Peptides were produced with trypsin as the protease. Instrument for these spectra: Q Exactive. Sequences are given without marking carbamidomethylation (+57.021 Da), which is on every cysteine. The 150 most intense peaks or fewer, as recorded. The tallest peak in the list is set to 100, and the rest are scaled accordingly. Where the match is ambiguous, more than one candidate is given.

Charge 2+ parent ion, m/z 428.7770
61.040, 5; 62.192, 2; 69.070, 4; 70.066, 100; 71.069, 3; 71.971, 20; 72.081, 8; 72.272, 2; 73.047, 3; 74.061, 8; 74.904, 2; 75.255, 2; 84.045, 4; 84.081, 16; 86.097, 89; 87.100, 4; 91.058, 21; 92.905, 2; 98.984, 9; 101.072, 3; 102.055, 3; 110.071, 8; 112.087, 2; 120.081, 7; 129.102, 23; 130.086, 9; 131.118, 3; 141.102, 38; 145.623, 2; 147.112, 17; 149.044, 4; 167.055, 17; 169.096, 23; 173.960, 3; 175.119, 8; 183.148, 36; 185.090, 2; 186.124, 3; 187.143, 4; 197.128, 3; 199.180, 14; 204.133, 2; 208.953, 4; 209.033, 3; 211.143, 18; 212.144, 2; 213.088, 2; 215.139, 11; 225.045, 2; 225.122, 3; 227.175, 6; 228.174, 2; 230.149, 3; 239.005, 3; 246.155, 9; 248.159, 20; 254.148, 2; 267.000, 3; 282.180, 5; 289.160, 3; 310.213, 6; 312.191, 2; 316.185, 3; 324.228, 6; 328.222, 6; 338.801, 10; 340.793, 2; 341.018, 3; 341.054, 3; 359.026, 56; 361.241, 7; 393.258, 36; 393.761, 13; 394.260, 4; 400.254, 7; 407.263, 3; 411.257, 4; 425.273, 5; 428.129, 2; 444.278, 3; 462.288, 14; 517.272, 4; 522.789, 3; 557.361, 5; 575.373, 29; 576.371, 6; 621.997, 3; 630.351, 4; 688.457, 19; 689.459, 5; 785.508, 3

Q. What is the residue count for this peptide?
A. Residue count: 8.

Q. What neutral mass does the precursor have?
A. It is 855.539 Da, since (m/z − 1.00728) × 2 gives that value.

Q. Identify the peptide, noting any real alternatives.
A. APLLTLTK (prob. 99%)

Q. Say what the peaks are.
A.
mz,ion
70.066,P immonium
71.069,P immonium isotope
74.061,T immonium
84.081,K-NH3 immonium
86.097,L/I immonium
87.100,L/I immonium isotope
129.102,y1-H2O
130.086,y1-NH3
141.102,a2
147.112,y1
169.096,b2
183.148,int(PL-CO)
187.143,int(LT-CO)
197.128,int(LT-H2O)
199.180,int(LL-CO)
211.143,int(PL)
212.144,int(PL) isotope
215.139,int(LT)
227.175,int(LL)
230.149,y2-H2O
248.159,y2
282.180,b3
310.213,int(LLT-H2O)
316.185,int(TLT)
324.228,int(PLL)
328.222,int(LLT)
361.241,y3
393.258,y7++
393.761,y7++ isotope
394.260,y7++ 2nd isotope
425.273,int(PLLT)
444.278,y4-H2O
462.288,y4
557.361,y5-H2O
575.373,y5
576.371,y5 isotope
688.457,y6
689.459,y6 isotope
785.508,y7

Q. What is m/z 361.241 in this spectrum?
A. Identity of m/z 361.241: y3 - the last 3 residues (LTK), charge 1+.